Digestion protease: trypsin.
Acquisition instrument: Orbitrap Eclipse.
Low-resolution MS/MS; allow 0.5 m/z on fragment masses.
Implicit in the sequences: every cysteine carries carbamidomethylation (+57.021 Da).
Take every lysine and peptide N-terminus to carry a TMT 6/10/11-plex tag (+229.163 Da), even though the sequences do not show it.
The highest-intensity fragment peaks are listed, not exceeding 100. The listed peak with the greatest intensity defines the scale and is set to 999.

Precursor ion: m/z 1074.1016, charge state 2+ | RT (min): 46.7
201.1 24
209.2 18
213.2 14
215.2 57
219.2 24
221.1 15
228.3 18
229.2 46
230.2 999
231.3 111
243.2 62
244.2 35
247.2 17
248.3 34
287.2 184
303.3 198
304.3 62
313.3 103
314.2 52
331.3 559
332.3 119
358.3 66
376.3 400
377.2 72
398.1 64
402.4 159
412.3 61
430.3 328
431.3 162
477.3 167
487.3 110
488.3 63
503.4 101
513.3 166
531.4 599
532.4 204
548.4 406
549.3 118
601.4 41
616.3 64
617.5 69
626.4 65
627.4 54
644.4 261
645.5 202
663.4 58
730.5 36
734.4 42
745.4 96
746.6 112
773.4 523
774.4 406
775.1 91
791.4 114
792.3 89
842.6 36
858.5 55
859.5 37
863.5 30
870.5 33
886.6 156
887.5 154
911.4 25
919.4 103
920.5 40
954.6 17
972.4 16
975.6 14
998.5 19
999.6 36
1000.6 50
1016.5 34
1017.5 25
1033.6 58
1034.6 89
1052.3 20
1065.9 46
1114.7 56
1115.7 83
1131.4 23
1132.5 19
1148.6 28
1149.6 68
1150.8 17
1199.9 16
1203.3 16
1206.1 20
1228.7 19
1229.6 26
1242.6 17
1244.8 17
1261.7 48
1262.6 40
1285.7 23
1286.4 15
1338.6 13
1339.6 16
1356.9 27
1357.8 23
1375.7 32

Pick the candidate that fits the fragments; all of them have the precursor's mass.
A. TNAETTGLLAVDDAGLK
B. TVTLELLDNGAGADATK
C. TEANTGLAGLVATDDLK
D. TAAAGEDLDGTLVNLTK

Option B: TVTLELLDNGAGADATK.

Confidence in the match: 0.99
Fragment annotation: 303.3 -> a1, 331.3 -> b1, 358.3 -> y1-H2O, 376.3 -> y1, 377.2 -> y1 M+1, 402.4 -> a2, 412.3 -> b2-H2O, 430.3 -> b2, 477.3 -> y2, 503.4 -> a3, 513.3 -> b3-H2O, 531.4 -> b3, 532.4 -> b3 M+1, 548.4 -> y3, 549.3 -> y3 M+1, 616.3 -> a4, 626.4 -> b4-H2O, 644.4 -> b4, 663.4 -> y4, 734.4 -> y5, 745.4 -> a5, 773.4 -> b5, 791.4 -> y6, 858.5 -> a6, 886.6 -> b6, 919.4 -> y8, 920.5 -> y8 M+1, 999.6 -> b7, 1016.5 -> y9-NH3, 1017.5 -> y9-NH3 M+1, 1033.6 -> y9, 1114.7 -> b8, 1148.6 -> y10, 1261.7 -> y11, 1262.6 -> y11 M+1, 1285.7 -> b10